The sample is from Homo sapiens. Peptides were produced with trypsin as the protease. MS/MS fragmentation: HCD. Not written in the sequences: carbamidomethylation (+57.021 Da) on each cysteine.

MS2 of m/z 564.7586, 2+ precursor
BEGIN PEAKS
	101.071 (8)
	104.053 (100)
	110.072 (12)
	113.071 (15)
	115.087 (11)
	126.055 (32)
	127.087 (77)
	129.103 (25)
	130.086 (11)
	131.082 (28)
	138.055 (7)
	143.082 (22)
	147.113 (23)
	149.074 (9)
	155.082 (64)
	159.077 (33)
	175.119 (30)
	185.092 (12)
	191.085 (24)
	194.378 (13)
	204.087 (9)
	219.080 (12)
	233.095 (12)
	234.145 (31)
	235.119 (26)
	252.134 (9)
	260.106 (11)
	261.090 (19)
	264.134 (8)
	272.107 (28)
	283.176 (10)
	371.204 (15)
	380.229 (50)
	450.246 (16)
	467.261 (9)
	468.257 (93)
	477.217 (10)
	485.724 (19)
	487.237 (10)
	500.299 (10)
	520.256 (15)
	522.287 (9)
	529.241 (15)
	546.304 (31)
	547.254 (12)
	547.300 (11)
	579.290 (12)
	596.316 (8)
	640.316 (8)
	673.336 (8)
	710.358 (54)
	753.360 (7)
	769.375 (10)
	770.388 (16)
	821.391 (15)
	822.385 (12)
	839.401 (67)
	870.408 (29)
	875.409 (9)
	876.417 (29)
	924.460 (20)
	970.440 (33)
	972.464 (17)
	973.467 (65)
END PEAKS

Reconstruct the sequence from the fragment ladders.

The precursor, m/z 564.7586 with charge state 2+, has neutral mass 1127.503 Da.

Take water plus a proton (19.018) as the start and read the y series from the C-terminus:
y1 147.113: +128.095 = K
y2 234.145: +87.032 = S
y3 371.204: +137.059 = H
y4 468.257: +97.053 = P
y5 596.316: +128.059 = Q
y6 710.358: +114.042 = N
y7 839.401: +129.043 = E
y8 970.440: +131.039 = M
Whole peptide (MH+) minus the last y ion: 158.07 = possibly A + S, or G + T

Putting the steps together: <gap 158.07>MENQPHSK. This is not a full sequence.

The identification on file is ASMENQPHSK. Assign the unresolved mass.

158.07: AS, 158.069 by calculation
The whole peptide comes to 1127.503 Da, against 1127.503 measured.

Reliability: 0.99
Annotated peaks:
104.053  imm M
468.257  y4
839.401  y7
710.358  y6
970.440  y8
159.077  b2
234.145  y2
131.082  a2
272.107  b3-H2O
235.119  int PH
129.103  y1-H2O
191.085  int SM-CO
147.113  y1
485.724  y8^2+
261.090  int ME
450.246  y4-H2O
529.241  y9^2+
821.391  y7-H2O
371.204  y3
219.080  int SM
579.290  y5-NH3
233.095  int ME-CO
110.072  imm H
130.086  y1-NH3
477.217  int NQPH
101.071  imm Q
596.316  y5